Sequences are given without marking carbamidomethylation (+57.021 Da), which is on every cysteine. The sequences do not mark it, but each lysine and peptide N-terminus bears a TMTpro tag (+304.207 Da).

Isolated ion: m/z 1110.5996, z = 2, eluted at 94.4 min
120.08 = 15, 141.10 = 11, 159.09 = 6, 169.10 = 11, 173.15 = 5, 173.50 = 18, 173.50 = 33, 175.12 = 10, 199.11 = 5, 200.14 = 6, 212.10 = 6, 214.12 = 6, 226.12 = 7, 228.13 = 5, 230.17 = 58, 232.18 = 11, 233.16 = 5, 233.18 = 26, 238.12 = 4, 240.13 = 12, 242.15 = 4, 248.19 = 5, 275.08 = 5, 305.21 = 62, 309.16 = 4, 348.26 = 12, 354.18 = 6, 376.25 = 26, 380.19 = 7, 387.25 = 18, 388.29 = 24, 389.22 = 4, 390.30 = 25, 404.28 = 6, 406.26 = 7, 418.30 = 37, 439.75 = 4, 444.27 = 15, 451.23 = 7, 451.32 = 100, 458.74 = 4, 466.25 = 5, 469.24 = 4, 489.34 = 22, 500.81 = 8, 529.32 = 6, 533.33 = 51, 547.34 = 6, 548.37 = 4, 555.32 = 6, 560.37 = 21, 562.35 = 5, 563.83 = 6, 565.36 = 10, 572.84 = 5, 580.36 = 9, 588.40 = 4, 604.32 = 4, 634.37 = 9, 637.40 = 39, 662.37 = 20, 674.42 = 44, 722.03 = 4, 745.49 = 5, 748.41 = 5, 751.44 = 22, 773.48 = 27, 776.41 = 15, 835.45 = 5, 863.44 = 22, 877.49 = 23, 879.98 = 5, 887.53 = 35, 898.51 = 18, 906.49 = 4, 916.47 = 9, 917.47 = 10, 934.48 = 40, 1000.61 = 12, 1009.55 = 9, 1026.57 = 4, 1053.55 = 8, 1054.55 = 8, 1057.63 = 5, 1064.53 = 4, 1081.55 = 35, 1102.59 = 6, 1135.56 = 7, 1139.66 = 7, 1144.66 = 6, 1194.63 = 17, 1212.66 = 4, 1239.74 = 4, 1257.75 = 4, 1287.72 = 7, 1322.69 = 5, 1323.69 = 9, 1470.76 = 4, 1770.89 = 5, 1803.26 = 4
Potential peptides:
#1 LDENSAFLQFNWK, confident, 99%
Modified residues: only the fixed ones | Molecular formula: C91[13C]14H156N20[15N]4O28 | Calculated monoisotopic mass: 2219.1872 Da | Precursor mass error: -1.1 ppm | Backbone bonds with an ion: 12 of 12 | Measured neutral mass: 2219.185 Da
Peaks accounted for:
451.32	y1
637.40	y2
751.44	y3
898.51	y4
1026.57	y5
1139.66	y6
418.30	b1
533.33	b2
662.37	b3
776.41	b4
863.44	b5
934.48	b6
1081.55	b7
1194.63	b8
1322.69	b9
1009.55	y5-NH3
916.47	b6-H2O
390.30	a1
634.37	a3
748.41	a4
835.45	a5
906.49	a6
1053.55	a7
389.22	int(FLQ)
120.08	Imm-F
159.09	Imm-W
305.21	tag ion
917.47	b6-H2O+i
1054.55	a7+i

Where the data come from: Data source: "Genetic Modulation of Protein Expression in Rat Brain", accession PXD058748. Material from Rattus norvegicus was analysed. The sample: material: whole brain. Cleavage enzyme: trypsin. Peptides were fragmented with HCD and the spectra were recorded on Orbitrap Fusion.